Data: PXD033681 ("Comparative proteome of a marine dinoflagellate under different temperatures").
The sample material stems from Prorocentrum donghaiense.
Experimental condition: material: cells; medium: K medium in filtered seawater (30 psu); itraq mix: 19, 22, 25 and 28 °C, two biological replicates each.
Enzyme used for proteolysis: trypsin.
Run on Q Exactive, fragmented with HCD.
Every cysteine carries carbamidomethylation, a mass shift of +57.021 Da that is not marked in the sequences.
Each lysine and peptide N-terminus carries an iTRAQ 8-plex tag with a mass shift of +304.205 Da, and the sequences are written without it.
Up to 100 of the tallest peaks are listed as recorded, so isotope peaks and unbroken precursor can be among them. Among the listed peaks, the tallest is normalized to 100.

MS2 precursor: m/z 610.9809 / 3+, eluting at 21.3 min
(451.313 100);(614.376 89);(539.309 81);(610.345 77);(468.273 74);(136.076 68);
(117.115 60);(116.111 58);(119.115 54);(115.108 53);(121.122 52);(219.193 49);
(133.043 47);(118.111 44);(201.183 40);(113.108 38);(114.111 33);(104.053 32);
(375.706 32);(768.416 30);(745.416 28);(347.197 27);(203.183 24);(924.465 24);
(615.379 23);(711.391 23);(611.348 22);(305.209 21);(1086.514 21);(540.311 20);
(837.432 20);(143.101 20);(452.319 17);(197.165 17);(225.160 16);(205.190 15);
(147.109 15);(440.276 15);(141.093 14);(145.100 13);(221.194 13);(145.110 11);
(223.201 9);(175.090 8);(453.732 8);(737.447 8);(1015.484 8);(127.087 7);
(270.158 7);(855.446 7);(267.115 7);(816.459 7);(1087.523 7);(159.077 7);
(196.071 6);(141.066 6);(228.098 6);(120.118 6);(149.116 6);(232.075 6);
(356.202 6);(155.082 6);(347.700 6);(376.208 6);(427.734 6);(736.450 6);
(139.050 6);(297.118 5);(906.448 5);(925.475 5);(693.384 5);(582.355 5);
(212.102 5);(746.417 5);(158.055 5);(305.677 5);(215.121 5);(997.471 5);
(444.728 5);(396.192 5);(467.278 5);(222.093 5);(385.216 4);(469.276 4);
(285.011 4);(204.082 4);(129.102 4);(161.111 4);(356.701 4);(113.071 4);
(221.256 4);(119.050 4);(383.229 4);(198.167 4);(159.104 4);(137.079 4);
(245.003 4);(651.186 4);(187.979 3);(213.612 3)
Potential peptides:
1. YAATGSCAMYK (prob. 0.99)
Chemical formula: C66[13C]14H127N19[15N]2O23S2; Mass error: -3.1 ppm; Stretches of unproven order: A3-T4
Labelled peaks: 104.053 Imm-M, 113.108 tag reporter, 114.111 tag reporter, 115.108 tag reporter, 116.111 tag reporter, 117.115 tag reporter, 118.111 tag reporter, 119.115 tag reporter, 120.118 tag reporter, 121.122 tag reporter, 133.043 Imm-C(cam), 136.076 Imm-Y, 137.079 Imm-Y M+1, 141.066 internal TG-H2O, 159.077 internal TG, 232.075 internal CA, 305.209 tag ion, 440.276 a1, 451.313 y1, 452.319 y1 M+1, 468.273 b1, 469.276 b1 M+1, 539.309 b2, 540.311 b2 M+1, 582.355 a3, 614.376 y2, 615.379 y2 M+1, 693.384 b4-H2O, 711.391 b4, 745.416 y3, 746.417 y3 M+1, 768.416 b5, 816.459 y4, 837.432 b6-H2O, 855.446 b6, 997.471 b7-H2O, 1015.484 b7, 1086.514 b8, 1087.523 b8 M+1